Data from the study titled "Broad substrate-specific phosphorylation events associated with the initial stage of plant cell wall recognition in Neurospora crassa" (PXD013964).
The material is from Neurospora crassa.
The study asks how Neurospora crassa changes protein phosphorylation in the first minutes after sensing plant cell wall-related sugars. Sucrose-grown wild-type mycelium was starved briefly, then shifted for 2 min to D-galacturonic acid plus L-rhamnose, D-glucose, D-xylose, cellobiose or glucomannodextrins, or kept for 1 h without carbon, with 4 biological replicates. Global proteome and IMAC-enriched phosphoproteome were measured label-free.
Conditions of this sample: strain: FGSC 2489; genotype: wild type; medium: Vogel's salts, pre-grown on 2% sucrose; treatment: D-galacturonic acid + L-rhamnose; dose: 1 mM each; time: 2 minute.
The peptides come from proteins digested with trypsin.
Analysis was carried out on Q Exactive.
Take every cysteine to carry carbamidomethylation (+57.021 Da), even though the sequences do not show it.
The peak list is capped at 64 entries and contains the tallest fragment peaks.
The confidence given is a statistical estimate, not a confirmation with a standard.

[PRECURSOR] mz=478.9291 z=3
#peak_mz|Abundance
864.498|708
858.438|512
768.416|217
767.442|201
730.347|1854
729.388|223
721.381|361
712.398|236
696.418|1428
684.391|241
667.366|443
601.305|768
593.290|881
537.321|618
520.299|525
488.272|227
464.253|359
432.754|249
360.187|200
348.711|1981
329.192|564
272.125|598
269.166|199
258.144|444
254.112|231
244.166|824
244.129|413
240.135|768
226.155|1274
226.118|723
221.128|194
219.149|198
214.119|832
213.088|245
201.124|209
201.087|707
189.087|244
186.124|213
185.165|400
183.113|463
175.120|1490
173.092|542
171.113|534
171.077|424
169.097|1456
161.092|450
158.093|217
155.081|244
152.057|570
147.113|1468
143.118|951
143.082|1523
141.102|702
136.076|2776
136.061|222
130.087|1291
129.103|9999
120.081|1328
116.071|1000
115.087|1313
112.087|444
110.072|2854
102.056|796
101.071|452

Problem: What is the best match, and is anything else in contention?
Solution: AAAVEEPAPAAKPGR
Est. probability: 0.99

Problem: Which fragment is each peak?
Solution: 102.056 (immonium E), 112.087 (immonium R-NH3), 115.087 (a2), 143.082 (b2), 158.093 (y1-NH3), 175.120 (y1), 186.124 (a3), 214.119 (b3), 329.192 (y3), 348.711 (y7 2+), 432.754 (y9 2+), 488.272 (y10-H2O 2+), 696.418 (y7), 767.442 (y8), 864.498 (y9)

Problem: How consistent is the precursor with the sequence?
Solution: The computed m/z is 478.9282; the error is therefore +1.9 ppm.

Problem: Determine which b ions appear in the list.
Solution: b2 and b3.

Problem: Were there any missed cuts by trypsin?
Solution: No.

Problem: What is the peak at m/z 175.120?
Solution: The peak at m/z 175.120 comes from y1, that is, the last residue (R), charge 1+.